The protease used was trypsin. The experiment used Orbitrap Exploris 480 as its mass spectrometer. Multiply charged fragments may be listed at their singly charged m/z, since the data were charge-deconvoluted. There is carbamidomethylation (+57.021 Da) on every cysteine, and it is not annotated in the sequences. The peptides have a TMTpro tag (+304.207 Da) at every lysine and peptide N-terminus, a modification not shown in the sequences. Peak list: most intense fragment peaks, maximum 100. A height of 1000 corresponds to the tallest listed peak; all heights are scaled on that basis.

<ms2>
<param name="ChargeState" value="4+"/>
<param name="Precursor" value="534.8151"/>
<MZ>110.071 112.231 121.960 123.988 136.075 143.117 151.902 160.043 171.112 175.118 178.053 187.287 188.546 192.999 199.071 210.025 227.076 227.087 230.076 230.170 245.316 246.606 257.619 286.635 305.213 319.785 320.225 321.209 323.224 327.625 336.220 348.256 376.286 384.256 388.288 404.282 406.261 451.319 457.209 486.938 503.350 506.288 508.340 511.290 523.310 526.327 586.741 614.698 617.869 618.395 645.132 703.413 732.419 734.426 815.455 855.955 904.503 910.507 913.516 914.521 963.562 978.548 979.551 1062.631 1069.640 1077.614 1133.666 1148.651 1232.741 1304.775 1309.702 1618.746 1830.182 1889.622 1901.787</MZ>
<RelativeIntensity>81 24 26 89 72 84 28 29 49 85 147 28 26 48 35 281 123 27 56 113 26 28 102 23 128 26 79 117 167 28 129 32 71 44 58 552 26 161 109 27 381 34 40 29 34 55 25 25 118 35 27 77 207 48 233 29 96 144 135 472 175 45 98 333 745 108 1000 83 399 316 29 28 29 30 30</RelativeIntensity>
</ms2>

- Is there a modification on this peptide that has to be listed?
  None.

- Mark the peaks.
  m/z 175.118: y1
m/z 963.562: y6
m/z 1062.631: y7
m/z 1133.666: y8
m/z 1232.741: y9
m/z 404.282: b1
m/z 503.350: b2
m/z 732.419: b4
m/z 904.503: b6
m/z 523.310: y7-NH3++
m/z 815.455: b5-H2O
m/z 376.286: a1
m/z 305.213: whole tag

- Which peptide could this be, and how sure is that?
  1. VVNDTAVAVNQGGKR - 0.99

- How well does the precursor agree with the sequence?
  The computed m/z is 534.8150; the error is therefore +0.2 ppm.

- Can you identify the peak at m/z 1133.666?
  m/z: 1133.666 | Ion: y8 | Description: the last 8 residues (AVNQGGKR), charge 1+

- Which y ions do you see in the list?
  y1, y6, y7, y8 and y9.